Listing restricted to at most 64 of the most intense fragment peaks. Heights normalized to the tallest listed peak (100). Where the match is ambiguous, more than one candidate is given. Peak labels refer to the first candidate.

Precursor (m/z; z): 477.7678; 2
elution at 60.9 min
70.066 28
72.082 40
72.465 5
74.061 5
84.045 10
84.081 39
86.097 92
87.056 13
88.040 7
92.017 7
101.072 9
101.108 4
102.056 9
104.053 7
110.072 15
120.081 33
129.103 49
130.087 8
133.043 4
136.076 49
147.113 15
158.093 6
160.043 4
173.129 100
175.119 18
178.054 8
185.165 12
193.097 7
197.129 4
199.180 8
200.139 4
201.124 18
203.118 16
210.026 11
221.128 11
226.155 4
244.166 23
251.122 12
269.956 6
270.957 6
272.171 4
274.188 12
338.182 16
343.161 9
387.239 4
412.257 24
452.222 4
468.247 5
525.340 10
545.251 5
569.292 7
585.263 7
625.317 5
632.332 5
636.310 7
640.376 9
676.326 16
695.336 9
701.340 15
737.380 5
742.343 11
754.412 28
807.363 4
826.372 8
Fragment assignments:
m/z 70.07: imm P
m/z 84.08: imm K-NH3
m/z 86.10: imm L/I
m/z 87.06: imm N
m/z 88.04: imm D
m/z 101.11: imm K
m/z 129.10: y1-H2O+
m/z 130.09: y1-NH3+
m/z 147.11: y1+
m/z 173.13: a2+
m/z 201.12: b2+
m/z 226.16: y2-H2O+
m/z 244.17: y2+
m/z 343.16: internal LND
m/z 412.26: y4+
m/z 525.34: y5+
m/z 737.38: y7-NH3+
m/z 754.41: y7+
Possible identities:
  SLNDLPAPK 0.99
Modifications: none
Precursor error: +3.0 ppm
Cleavages seen: 5 of 8
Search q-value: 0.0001
Residues whose order the peaks leave open: S1-L2, N3-D4, P6-A7

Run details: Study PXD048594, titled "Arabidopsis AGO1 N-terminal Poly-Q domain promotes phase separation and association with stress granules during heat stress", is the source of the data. The sample is from Arabidopsis thaliana. GFP-AGO1 was immunoprecipitated from Arabidopsis seedlings after 1 h heat stress at 37°C and its interacting proteins were identified by mass spectrometry. Enrichment was measured against Col-0 and GFP-only control IPs. Enzyme: trypsin. These spectra were measured on Q Exactive Plus.